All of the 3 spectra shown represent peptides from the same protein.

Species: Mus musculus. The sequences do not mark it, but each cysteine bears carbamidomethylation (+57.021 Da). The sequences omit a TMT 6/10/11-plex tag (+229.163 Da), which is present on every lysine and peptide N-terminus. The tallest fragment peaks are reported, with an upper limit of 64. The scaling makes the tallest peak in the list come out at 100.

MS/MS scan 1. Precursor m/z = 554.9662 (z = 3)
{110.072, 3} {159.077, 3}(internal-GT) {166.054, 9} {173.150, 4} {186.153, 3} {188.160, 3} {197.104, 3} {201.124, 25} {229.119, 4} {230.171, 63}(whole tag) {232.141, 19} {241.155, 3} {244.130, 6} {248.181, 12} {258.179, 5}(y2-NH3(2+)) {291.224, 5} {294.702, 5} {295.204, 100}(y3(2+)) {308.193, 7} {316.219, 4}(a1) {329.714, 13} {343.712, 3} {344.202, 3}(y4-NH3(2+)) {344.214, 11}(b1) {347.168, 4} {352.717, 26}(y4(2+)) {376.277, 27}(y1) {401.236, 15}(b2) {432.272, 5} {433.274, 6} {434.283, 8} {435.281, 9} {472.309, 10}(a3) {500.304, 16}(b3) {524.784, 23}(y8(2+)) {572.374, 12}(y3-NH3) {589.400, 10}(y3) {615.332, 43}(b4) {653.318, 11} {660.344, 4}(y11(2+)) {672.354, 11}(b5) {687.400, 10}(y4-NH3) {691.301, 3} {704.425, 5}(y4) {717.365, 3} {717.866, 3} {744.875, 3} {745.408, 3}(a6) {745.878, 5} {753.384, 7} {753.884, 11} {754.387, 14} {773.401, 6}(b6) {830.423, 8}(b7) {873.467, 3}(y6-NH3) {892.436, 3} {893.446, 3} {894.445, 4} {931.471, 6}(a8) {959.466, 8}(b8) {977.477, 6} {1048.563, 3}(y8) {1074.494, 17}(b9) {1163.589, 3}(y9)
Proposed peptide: NGVN(deam)GTGEN(deam)GRK (firm, 99%)

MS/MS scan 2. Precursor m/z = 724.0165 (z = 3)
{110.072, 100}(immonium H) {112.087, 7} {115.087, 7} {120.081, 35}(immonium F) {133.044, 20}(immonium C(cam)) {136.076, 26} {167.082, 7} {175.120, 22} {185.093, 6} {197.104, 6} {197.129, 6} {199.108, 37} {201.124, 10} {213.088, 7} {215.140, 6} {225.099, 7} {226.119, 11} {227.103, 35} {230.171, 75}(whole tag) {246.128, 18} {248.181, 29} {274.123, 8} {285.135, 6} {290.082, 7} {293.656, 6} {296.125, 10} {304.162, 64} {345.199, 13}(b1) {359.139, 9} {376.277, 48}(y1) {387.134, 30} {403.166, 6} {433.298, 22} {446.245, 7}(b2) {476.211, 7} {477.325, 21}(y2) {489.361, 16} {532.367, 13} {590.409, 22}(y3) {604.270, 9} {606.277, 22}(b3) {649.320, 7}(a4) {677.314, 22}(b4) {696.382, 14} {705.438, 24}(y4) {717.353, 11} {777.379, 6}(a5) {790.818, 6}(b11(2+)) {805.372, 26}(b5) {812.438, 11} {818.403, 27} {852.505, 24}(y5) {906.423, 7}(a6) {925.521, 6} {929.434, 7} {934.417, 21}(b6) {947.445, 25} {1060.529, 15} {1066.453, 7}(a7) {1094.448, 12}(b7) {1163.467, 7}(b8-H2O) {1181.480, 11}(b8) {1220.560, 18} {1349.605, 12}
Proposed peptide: DTCAQECSHFN(deam)LTK (firm, 99%)

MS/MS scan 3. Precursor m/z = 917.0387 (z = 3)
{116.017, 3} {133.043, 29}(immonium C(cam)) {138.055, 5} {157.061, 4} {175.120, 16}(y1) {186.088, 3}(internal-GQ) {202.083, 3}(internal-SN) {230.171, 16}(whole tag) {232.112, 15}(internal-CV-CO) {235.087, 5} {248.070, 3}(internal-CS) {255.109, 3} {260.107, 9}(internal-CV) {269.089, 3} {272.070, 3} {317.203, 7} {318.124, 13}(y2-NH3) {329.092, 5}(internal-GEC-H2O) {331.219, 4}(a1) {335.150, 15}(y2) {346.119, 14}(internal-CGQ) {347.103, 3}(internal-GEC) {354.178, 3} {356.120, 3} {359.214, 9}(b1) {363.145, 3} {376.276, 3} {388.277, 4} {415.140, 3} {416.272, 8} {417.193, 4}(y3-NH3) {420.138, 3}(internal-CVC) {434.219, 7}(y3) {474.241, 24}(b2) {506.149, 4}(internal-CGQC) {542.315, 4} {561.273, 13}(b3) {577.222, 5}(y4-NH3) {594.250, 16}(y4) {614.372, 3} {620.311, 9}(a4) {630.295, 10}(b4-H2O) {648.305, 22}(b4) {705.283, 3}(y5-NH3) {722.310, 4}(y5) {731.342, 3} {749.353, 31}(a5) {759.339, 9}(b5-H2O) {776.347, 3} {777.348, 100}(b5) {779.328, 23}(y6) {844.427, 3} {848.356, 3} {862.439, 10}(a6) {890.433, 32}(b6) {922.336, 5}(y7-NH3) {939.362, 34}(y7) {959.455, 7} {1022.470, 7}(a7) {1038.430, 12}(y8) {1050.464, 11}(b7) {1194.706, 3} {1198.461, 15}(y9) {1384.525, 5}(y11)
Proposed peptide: EN(deam)SSEICSNNGECVCGQCVCR (firm, 99%)

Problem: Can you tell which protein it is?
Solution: Integrin beta-1 (Itgb1, P09055).

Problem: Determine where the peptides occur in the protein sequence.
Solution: NGVNGTGENGRK (403-414), ENSSEICSNNGECVCGQCVCR (519-539), DTCAQECSHFNLTK (659-672).

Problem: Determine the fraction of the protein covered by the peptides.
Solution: 6% (47 of 798 residues).